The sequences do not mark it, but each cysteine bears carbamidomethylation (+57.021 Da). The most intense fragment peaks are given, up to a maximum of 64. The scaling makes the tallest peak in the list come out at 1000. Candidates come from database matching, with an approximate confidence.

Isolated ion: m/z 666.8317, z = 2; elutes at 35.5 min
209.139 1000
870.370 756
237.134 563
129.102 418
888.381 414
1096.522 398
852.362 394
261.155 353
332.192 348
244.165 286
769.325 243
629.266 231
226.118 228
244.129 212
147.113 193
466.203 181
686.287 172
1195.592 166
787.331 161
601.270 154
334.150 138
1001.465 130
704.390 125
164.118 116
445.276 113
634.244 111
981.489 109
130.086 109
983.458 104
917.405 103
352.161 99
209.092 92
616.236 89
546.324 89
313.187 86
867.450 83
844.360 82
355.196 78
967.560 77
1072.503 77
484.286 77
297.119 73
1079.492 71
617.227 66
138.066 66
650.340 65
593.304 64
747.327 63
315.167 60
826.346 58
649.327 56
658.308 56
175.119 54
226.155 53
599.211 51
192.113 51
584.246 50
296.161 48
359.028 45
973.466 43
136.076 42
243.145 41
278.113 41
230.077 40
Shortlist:
1. HVDNYGTTIANK [99%]
Formula: C57H89N17O20
Share of listed intensity explained: 73%
Neutral mass: 1331.649 Da
Termini: one end was not made by the enzyme
Peak assignments:
| m/z | ion |
|---|---|
| 129.10 | y1-18 |
| 130.09 | y1-17 |
| 136.08 | Y immonium |
| 147.11 | y1 |
| 209.14 | a2 |
| 230.08 | int. DN |
| 237.13 | b2 |
| 243.15 | y2-18 |
| 244.13 | y2-17 |
| 261.16 | y2 |
| 278.11 | int. NY |
| 315.17 | y3-17 |
| 332.19 | y3 |
| 334.15 | b3-18 |
| 352.16 | b3 |
| 445.28 | y4 |
| 466.20 | b4 |
| 546.32 | y5 |
| 601.27 | a5 |
| 629.27 | b5 |
| 686.29 | b6 |
| 704.39 | y7 |
| 769.33 | b7-18 |
| 787.33 | b7 |
| 867.45 | y8 |
| 870.37 | b8-18 |
| 888.38 | b8 |
| 973.47 | a9 |
| 981.49 | y9 |
| 983.46 | b9-18 |
| 1001.47 | b9 |
| 1072.50 | b10 |
| 1079.49 | y10-17 |
| 1096.52 | y10 |
| 1195.59 | y11 |

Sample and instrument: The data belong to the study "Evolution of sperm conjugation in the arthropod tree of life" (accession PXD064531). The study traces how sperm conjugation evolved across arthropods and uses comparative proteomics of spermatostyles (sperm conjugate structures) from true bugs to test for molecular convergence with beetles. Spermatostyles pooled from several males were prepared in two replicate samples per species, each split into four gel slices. Sample details: organism: Cuerna striata; material: spermatostyles (pooled from several males); extract: SDS-PAGE gel slice, in-gel tryptic digest; fraction: gel slice 2. Protease: trypsin. The instrument was Orbitrap Fusion Lumos.